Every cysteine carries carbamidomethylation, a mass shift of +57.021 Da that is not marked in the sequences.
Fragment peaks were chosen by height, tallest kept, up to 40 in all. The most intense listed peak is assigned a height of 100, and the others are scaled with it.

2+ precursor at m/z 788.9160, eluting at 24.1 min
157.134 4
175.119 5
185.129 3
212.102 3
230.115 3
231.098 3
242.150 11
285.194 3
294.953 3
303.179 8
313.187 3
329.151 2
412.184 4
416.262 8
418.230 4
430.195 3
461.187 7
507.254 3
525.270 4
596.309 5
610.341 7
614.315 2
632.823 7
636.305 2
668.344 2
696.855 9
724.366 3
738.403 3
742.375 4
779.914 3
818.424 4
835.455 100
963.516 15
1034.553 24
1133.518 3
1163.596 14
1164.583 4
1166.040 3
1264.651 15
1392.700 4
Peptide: ALGATEAQPQGHLQR (prob. 99%)
Elemental formula: C66H109N23O22 | Calculated monoisotopic mass: 1575.8118 Da | Share of listed intensity explained: 90% | Cleavages seen: 12 of 14 | Protein match: Class A basic helix-loop-helix protein 15 (BHLHA15, Q7RTS1) | Residues the ladder does not order: A1-L2, G11-H12
Peak labels: {"835.455": "y(7)", "1034.553": "y(9)", "1264.651": "y(11)", "963.516": "y(8)", "1163.596": "y(10)", "242.150": "b(3)", "696.855": "y(13)^2", "416.262": "y(3)", "303.179": "y(2)", "610.341": "y(5)", "632.823": "y(11)^2", "175.119": "y(1)", "596.309": "b(7)-H2O", "525.270": "b(6)-H2O", "742.375": "b(8)", "818.424": "y(7)-NH3", "157.134": "a(2)", "1392.700": "y(13)", "418.230": "y(7)^2", "231.098": "int(TE)", "285.194": "a(4)", "430.195": "int(TEAQ)", "724.366": "b(8)-H2O", "185.129": "b(2)", "230.115": "int(GAT)", "738.403": "y(6)", "212.102": "int(GAT-H2O)", "779.914": "precursor-H2O^2", "313.187": "b(4)", "614.315": "b(7)", "668.344": "y(12)^2"}

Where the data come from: The sample analysed here came from Homo sapiens. Peptides were fragmented with HCD.